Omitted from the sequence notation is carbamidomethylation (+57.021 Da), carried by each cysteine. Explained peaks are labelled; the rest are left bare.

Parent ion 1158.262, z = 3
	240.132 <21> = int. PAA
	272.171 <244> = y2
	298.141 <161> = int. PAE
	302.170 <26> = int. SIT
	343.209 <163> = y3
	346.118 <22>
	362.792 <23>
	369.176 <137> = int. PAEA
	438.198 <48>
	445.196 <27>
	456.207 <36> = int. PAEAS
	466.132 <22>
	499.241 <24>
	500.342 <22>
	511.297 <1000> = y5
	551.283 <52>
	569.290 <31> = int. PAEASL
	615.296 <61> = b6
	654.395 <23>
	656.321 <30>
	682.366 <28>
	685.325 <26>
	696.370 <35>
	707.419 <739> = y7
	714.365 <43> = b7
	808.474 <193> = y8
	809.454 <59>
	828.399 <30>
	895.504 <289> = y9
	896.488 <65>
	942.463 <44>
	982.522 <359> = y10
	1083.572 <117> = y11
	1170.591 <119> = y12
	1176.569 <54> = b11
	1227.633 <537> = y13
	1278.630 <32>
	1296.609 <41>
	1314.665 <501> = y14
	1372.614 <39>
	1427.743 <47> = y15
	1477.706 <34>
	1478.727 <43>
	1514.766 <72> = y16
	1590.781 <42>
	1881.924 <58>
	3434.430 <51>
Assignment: GIVTDEVFDSITSLLPAEASLSGSTSSTPVPAAPR, 90%
PTMs: none
Theoretical neutral mass: 3471.7621 Da
Explained intensity: 84%
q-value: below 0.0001
Organism: Sordaria macrospora
Neutral mass: 3471.764 Da

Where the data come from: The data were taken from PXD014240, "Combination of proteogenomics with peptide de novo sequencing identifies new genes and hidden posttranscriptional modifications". The biological material was derived from Sordaria macrospora. Recorded for this sample: strain: R19027 (wild type); genotype: wild type; genome: PRJNA391581; material: mycelium; time: 7 days; medium: BMM liquid medium; method: trypsin digestion, pH 8. Proteolysis was carried out with trypsin.